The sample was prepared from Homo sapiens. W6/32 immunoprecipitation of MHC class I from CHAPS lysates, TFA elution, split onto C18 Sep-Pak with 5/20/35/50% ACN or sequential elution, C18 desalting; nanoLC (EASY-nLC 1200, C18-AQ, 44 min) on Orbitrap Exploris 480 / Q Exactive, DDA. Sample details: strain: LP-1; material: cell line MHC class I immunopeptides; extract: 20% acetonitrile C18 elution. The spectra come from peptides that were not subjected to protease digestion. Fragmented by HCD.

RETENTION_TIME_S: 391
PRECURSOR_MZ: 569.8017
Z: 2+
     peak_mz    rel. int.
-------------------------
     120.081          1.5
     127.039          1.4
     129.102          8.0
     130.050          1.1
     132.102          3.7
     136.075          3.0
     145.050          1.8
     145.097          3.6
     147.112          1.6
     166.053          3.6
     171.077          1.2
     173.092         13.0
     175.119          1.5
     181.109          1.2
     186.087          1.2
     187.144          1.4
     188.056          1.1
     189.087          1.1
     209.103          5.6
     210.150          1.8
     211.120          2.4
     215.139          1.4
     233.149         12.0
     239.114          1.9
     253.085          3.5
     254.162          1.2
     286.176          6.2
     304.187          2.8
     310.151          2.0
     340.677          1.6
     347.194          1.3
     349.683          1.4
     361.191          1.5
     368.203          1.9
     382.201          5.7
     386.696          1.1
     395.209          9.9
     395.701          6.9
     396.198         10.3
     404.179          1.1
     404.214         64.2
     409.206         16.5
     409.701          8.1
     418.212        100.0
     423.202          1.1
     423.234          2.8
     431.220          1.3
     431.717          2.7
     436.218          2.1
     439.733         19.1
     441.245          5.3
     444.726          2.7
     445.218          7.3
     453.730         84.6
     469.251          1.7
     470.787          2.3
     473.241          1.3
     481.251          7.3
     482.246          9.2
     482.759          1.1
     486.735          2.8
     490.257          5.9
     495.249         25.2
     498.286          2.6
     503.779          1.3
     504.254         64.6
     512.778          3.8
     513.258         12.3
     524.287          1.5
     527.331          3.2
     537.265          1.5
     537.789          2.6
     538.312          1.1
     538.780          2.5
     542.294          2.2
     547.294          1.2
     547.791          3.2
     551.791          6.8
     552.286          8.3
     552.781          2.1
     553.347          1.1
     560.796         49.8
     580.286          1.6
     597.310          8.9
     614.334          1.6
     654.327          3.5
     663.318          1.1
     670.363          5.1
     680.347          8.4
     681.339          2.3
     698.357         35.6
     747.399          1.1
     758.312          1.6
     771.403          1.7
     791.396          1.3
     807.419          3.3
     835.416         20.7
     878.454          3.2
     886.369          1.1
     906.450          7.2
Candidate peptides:
  NPRTQTHATL | 0.99
Modifications: none | Calculated mass: 1137.5891 Da | Precursor error: -0.2 ppm | Cleavages seen: 8 of 9 | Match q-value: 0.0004 | Protein: Dihydropyrimidine dehydrogenase [NADP(+)] (DPYD, Q12882) | Residues: 19-28 | Species: Homo sapiens | Order not fixed by the main ion series: P2-R3
Explained peaks:
132.102 y1
145.097 internal AT-CO
173.092 internal AT
181.109 internal HA-CO
209.103 internal HA
211.120 internal TH-CO
215.139 y2-H2O
233.149 y2
239.114 internal TH
254.162 internal PR
286.176 y3-H2O
304.187 y3
310.151 internal THA
340.677 b6-H2O^2+
349.683 b6^2+
368.203 b3
409.206 b7-H2O^2+
409.701 b7-NH3^2+
418.212 b7^2+
423.234 y4-H2O
441.245 y4
444.726 b8-H2O^2+
445.218 b8-NH3^2+
453.730 b8^2+
469.251 b4
495.249 b9-H2O^2+
503.779 y9-H2O^2+
504.254 b9^2+
512.778 y9^2+
524.287 y5-H2O
542.294 y5
560.796 parent-H2O^2+
580.286 b5-NH3
597.310 b5
670.363 a6
680.347 b6-H2O
698.357 b6
771.403 y7
807.419 a7
835.416 b7
878.454 a8
906.450 b8